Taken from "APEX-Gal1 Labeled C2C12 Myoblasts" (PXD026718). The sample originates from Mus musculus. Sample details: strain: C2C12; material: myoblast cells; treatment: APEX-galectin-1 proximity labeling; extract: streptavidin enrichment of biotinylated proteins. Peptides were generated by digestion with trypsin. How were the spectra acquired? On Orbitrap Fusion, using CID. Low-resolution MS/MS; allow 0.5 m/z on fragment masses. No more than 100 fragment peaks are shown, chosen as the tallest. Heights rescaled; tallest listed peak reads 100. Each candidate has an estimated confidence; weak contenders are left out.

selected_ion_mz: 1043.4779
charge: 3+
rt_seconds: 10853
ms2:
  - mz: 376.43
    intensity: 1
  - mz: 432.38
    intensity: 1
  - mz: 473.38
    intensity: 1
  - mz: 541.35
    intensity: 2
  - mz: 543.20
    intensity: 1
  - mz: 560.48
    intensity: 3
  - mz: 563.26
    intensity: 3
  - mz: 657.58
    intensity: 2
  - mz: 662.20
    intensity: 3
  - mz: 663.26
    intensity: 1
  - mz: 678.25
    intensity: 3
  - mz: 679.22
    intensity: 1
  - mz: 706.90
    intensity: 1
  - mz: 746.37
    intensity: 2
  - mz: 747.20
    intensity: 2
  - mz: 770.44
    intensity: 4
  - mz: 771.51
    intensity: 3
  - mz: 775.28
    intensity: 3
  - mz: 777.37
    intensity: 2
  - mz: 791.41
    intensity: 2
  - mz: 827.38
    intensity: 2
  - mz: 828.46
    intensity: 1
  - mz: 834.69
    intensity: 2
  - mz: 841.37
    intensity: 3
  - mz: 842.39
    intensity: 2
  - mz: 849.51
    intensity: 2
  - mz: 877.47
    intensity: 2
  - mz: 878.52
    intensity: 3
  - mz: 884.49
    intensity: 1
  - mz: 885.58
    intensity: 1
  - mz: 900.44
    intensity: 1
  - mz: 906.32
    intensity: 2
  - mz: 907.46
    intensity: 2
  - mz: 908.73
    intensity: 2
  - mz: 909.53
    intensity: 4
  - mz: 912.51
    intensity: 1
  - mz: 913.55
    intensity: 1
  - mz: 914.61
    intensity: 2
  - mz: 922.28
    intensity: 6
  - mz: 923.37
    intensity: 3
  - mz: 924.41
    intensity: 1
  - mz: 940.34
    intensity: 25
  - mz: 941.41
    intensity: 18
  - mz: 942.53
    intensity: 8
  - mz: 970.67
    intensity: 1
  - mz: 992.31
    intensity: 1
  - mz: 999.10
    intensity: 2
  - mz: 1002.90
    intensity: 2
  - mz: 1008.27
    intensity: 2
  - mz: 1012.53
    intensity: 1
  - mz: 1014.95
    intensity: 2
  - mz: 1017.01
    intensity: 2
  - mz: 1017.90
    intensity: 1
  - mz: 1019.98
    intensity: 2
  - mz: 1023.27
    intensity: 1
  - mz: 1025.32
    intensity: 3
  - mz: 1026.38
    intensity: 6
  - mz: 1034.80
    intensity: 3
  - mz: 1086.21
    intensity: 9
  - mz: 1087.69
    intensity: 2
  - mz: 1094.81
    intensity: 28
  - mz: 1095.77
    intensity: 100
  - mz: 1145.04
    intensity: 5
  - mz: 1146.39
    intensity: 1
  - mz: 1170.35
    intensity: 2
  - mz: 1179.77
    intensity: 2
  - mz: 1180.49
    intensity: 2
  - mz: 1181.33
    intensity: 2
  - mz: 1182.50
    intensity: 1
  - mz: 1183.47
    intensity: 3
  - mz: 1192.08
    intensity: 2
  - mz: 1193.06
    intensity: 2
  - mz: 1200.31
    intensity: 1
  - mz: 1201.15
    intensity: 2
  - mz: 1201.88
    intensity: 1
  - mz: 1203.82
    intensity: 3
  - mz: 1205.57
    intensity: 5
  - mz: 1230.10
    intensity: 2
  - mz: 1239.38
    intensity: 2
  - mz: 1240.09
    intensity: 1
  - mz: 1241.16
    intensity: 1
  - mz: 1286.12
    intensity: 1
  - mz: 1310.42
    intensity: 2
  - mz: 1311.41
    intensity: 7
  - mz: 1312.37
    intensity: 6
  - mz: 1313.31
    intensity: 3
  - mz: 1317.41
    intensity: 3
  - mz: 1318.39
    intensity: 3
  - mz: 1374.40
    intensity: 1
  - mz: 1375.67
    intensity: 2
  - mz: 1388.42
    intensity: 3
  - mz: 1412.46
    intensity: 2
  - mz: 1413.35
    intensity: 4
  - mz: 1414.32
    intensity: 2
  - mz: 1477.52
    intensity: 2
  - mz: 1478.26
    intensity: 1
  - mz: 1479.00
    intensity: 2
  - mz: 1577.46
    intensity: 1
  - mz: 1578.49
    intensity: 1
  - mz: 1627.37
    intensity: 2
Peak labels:
  1095.77 b20-NH3(2+)
  1094.81 y20(2+)
  940.34 b8
  941.41 b8+i
  1086.21 y20-H2O(2+)
  770.44 b6
  678.25 y6
  841.37 b7
  563.26 y5
  679.22 y6+i
Plausible peptides: {"IC[+57.0215]FSYVAVPSSYSPSVALDYMLDGDTDR": "99%"}
Modified residues: carbamidomethylation on C2; Monoisotopic mass: 3127.4155 Da; Bond coverage: 5 of 27; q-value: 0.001